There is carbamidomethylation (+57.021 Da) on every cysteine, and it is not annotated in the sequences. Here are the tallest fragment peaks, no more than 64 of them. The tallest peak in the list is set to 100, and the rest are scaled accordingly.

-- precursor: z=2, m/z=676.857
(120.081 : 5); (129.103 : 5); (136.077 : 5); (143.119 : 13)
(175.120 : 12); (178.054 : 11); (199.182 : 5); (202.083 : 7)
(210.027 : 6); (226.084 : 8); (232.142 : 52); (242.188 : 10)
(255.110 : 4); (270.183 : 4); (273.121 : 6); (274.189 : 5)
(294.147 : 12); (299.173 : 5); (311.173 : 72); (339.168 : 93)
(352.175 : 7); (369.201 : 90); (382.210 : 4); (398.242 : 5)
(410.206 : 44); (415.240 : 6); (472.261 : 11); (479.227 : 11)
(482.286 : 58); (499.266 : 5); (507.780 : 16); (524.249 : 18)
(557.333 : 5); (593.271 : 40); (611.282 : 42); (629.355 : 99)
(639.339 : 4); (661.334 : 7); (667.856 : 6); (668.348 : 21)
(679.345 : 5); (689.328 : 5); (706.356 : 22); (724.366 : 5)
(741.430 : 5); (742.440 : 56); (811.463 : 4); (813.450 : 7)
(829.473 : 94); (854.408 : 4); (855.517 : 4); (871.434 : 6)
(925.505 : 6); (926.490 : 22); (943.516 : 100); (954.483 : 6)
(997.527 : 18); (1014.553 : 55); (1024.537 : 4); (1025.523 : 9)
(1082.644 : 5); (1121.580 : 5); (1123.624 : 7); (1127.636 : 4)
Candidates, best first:
#1 [-17.0265]-QNIANSLFIHGR	99%
PTMs: cyclisation to pyroglutamate on the N-terminus
Theoretical neutral mass: 1351.6997 Da
Intensity explained: 87%
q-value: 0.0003
Protein match: 50S ribosomal protein L17 (rplQ, Q1Q167)
Neutral mass: 1351.699 Da
Residues whose order the peaks leave open: Q1-N2
Fragment ions: 120.081 [imm(F)], 175.120 [y1], 202.083 [internal NS], 226.084 [b2], 232.142 [y2], 255.110 [internal ANS-18], 273.121 [internal ANS], 299.173 [internal NIA], 311.173 [a3], 339.168 [b3], 352.175 [y3-17], 369.201 [y3], 382.210 [a4], 410.206 [b4], 415.240 [y7^2], 472.261 [y8^2], 482.286 [y4], 499.266 [y9-17^2], 507.780 [y9^2], 524.249 [b5], 593.271 [b6-18], 611.282 [b6], 629.355 [y5], 667.856 [precursor-18^2], 668.348 [precursor-17^2], 706.356 [b7-18], 724.366 [b7], 742.440 [y6], 811.463 [y7-18], 829.473 [y7], 854.408 [b8-17], 871.434 [b8], 925.505 [y8-18], 926.490 [y8-17], 943.516 [y8], 997.527 [y9-17], 1014.553 [y9], 1121.580 [b10], 1127.636 [y10]

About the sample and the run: The sample was prepared from Candidatus Kuenenia stuttgartensis. Digestion protease: trypsin. Instrument and fragmentation method: Orbitrap Fusion, HCD.